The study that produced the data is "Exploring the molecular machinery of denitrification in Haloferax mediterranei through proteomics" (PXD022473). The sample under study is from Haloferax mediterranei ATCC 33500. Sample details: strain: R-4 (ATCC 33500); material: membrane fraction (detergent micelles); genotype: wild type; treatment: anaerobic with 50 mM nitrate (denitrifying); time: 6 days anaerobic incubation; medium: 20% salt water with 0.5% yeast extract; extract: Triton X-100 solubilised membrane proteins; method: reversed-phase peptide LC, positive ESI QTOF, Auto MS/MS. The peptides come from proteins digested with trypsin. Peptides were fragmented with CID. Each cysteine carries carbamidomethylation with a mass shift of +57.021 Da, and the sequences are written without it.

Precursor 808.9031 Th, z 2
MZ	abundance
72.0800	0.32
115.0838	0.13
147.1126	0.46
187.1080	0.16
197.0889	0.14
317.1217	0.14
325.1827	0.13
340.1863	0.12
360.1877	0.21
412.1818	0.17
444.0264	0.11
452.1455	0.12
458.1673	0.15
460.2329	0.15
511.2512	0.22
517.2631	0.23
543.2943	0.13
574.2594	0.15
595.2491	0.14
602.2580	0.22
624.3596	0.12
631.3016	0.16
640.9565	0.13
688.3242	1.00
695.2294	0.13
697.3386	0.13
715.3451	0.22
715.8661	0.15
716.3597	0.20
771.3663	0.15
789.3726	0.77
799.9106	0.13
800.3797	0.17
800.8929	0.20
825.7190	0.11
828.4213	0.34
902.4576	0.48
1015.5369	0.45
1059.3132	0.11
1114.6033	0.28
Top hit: ADVGCVLLTGNGPSEK - 99%
Monoisotopic mass: 1615.7876 Da
Error: +2.5 ppm
Intensity explained: 64%
Bond coverage: 10 of 15
Source protein: 1,4-dihydroxy-2-naphthoyl-CoA synthase (menB, I3R4S7)
Location: 66-81
Neutral mass: 1615.792 Da
Order not fixed by the main ion series: A1-D2, V3-C5, P13-E15
Matched peaks: 147.1126 y1 +K | 460.2329 y4 +PSE | 517.2631 y5 +G | 631.3016 y6 +N | 688.3242 y7 +G | 789.3726 y8 +T | 902.4576 y9 +L | 1015.5369 y10 +L | 1114.6033 y11 +V | 715.8661 y14 2+ +VGC | 602.2580 b6 | 715.3451 b7 +L | 828.4213 b8 +L | 771.3663 y8-H2O | 697.3386 b7-H2O | 574.2594 a6 | 800.3797 parent-NH3 2+ | 72.0800 imm V